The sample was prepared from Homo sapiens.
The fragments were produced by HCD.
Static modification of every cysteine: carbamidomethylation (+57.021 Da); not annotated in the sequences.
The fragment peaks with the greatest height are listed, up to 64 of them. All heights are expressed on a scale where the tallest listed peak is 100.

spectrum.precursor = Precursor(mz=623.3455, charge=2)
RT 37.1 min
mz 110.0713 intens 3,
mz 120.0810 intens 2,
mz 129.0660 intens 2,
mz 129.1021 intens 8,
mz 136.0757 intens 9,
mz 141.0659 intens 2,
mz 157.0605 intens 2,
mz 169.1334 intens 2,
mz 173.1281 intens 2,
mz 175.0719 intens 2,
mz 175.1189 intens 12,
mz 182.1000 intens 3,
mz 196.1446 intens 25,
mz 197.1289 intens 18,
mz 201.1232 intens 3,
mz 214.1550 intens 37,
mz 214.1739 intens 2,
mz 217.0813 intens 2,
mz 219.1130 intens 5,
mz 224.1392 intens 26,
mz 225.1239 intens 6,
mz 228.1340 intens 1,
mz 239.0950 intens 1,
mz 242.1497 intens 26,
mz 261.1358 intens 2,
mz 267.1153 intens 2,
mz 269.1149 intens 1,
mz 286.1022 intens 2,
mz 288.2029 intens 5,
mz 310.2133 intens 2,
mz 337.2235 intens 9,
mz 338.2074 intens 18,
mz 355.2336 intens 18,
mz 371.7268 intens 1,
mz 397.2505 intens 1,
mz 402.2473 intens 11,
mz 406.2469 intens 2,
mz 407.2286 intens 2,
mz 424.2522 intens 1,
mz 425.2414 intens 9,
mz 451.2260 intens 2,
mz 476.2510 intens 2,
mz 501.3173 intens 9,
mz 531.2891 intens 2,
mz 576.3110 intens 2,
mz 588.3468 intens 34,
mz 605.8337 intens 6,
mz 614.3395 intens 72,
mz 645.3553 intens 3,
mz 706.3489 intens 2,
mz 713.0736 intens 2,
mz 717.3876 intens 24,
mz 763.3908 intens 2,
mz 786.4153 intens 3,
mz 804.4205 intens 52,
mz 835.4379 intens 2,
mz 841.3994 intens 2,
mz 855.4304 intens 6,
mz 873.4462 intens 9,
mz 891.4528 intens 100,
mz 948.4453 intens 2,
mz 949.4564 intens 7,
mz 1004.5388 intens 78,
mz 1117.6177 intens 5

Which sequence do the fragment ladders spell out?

The precursor ion (m/z 623.3455, charge 2+) has a neutral mass of 1244.676 Da.

From a start of water plus a proton (19.018), the y ions read from the C-terminal end:
y1 175.1189: +156.1011 = R
y2 288.2029: +113.0840 = L/I
y3 402.2473: +114.0444 = N
y4 501.3173: +99.0700 = V
y5 588.3468: +87.0295 = S
y6 717.3876: +129.0408 = E
y7 804.4205: +87.0329 = S
y8 891.4528: +87.0323 = S
y9 1004.5388: +113.0860 = L/I
y10 1117.6177: +113.0789 = L/I
Interval from the last y ion to the full peptide (MH+): 128.07 = Q

b series read N-terminus first; origin at a proton (1.007):
b2 242.1497: +241.1424 = a gap that could be L/I + Q
b3 355.2336: +113.0839 = L/I

With a calculated mass of 1244.672 Da, QLLSSESVNLR is the matched peptide. Telling L from I takes more than these masses.

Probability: 99%
Annotated peaks:
157.0605  int(SS-18)
173.1281  int(LS-28)
175.0719  int(SS)
175.1189  y1
201.1232  int(LS)
214.1550  a2
217.0813  int(SE)
224.1392  b2-18
225.1239  b2-17
228.1340  int(NL)
242.1497  b2
288.2029  y2
337.2235  b3-18
338.2074  b3-17
355.2336  b3
402.2473  y3
424.2522  b4-18
425.2414  b4-17
501.3173  y4
588.3468  y5
614.3395  prec-18^2
717.3876  y6
786.4153  y7-18
804.4205  y7
873.4462  y8-18
891.4528  y8
1004.5388  y9
1117.6177  y10